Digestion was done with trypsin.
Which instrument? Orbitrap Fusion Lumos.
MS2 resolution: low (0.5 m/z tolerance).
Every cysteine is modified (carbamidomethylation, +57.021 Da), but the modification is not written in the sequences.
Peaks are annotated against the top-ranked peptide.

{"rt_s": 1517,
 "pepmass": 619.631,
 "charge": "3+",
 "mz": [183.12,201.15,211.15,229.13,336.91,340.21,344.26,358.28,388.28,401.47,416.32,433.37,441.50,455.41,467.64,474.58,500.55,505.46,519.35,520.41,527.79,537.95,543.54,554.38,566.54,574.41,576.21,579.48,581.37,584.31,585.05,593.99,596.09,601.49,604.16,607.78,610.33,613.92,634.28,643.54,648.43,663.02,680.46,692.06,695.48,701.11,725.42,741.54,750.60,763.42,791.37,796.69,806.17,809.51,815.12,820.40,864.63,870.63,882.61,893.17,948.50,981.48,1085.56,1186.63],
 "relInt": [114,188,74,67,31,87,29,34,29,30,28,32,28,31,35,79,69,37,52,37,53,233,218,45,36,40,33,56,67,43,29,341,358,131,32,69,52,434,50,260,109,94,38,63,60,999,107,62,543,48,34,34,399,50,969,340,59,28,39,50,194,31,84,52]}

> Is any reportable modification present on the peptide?
None to report.

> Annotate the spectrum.
201.15 [a2+], 211.15 [b2-H2O+], 229.13 [b2+], 340.21 [b3-H2O+], 358.28 [b3+], 388.28 [y3+], 455.41 [b8++], 537.95 [y14-H2O+++ or y14-NH3+++], 543.54 [y9++], 593.99 [y10++], 613.92 [precursor-H2O+++], 643.54 [y11++], 648.43 [y5+], 701.11 [y12++], 750.60 [y13++], 763.42 [y6+], 806.17 [y14-H2O++], 815.12 [y14++], 820.40 [y7+], 864.63 [y15++], 948.50 [y8+], 1085.56 [y9+], 1186.63 [y10+]

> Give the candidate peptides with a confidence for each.
EVEVDVTHKGDEMNVR (99%)

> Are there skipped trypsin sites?
The number of missed sites is 1: after K9.

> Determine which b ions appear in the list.
b2, b3 and b8.